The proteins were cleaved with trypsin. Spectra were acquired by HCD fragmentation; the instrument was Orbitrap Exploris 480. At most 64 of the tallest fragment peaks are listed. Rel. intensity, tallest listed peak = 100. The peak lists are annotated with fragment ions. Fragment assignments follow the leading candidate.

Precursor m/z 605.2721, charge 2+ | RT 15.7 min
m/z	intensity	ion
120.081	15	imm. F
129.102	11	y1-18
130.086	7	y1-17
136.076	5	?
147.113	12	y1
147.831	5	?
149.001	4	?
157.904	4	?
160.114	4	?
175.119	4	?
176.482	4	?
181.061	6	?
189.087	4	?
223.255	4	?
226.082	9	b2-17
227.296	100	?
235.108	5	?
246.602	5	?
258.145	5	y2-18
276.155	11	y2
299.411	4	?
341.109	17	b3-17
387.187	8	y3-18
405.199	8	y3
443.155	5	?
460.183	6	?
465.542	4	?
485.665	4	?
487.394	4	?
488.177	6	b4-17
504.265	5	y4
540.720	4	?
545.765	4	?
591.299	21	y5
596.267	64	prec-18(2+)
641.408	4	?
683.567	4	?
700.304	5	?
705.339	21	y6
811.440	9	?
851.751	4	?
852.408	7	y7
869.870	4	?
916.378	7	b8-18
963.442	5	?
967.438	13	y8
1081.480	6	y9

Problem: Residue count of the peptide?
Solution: Residues: 10.

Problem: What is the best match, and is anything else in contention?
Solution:
1. QNDFNSVEEK - firm, 99%

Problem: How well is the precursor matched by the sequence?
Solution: m/z (calc) = 605.2727; error = -1.1 ppm.

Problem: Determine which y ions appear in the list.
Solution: y1, y2, y3, y4, y5, y6, y7, y8 and y9.

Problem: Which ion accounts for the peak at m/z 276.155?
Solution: Ion y2 is the peak at m/z 276.155: the last 2 residues (EK), charge 1+.